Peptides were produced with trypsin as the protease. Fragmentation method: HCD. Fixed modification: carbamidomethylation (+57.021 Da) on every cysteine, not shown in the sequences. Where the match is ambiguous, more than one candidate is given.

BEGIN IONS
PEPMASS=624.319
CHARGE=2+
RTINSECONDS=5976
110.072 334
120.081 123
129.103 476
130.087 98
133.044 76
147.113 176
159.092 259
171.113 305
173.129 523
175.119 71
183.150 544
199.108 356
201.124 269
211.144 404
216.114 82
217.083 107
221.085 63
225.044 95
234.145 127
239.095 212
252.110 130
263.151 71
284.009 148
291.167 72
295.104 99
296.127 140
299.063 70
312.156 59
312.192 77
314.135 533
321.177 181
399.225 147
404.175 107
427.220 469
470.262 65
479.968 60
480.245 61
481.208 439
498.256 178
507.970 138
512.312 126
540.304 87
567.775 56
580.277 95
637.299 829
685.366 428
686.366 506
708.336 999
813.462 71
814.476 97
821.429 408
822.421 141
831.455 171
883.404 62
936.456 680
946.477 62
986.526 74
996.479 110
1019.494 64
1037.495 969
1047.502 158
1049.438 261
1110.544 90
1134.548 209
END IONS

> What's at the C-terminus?
The residue is lysine (K).

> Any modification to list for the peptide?
Modifications to report: none.

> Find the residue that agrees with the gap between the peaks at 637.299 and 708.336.
For a gap of 71.037, the match is alanine (A), with residue mass 71.037.

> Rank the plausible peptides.
LPTDLAGVCSSK (firm)

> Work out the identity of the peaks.
147.113  y1
234.145  y2
321.177  y3
481.208  y4
580.277  y5
637.299  y6
708.336  y7
936.456  y9
1037.495  y10
1134.548  y11
567.775  y11^2
211.144  b2
312.192  b3
427.220  b4
540.304  b5
129.103  y1-H2O
130.087  y1-NH3
1019.494  y10-H2O
996.479  b10-H2O
183.150  a2
399.225  a4
512.312  a5
171.113  int. PT-CO
199.108  int. PT
217.083  int. TD
296.127  int. PTD-H2O
314.135  int. PTD
498.256  int. PTDLA
133.044  imm C(cam)